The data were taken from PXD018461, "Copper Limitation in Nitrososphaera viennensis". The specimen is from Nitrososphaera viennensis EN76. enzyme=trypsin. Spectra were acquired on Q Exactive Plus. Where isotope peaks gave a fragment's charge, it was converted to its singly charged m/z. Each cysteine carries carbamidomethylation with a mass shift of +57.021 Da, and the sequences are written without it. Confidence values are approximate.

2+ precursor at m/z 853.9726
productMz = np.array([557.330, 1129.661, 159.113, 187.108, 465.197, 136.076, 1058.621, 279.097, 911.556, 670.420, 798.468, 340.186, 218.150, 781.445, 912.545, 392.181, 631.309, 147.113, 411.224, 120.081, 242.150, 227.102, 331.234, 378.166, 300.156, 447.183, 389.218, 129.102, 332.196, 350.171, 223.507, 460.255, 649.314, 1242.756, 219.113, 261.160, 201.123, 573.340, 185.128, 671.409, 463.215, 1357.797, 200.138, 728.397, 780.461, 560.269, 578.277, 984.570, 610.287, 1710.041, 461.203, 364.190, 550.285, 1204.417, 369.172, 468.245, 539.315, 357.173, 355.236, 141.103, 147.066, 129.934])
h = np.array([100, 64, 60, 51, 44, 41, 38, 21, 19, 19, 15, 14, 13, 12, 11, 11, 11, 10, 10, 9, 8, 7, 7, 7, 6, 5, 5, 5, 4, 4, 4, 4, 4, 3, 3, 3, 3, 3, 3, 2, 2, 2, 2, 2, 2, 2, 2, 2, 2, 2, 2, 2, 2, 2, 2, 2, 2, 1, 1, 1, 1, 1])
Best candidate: SVYDIAFLQLPELAK (secure)
Elemental formula: C81H127N17O23
Share of listed intensity explained: 94%
Bond coverage: 12 of 14
Protein match: Uncharacterized protein (NVIE_029680, A0A060HV05)
Location: 124-138
Protein's organism: Nitrososphaera viennensis
Precursor neutral mass: 1705.931 Da
Stretches of unproven order: S1-V2, P11-E12
What each peak is:
F immonium	120.08
y1-H2O	129.10
Y immonium	136.08
y1	147.11
a2	159.11
IA internal	185.13
b2	187.11
y2-H2O	200.14
y2-NH3	201.12
y2	218.15
AF internal	219.11
PE internal	227.10
LQ internal	242.15
FL internal	261.16
YD internal	279.10
DIA internal	300.16
y3	331.23
IAF internal	332.20
LPE internal	340.19
b3	350.17
LQL internal	355.24
VYD internal	378.17
FLQ internal	389.22
YDI internal	392.18
PELA internal	411.22
b4-H2O	447.18
AFLQ internal	460.26
YDIA internal	463.22
b4	465.20
QLPE internal	468.25
y5-H2O	539.32
a5	550.29
y5	557.33
b5-H2O	560.27
b5	578.28
b6-H2O	631.31
b6	649.31
y6	670.42
y7-H2O	780.46
y7-NH3	781.45
y7	798.47
y8	911.56
y9	1058.62
y10	1129.66
y11	1242.76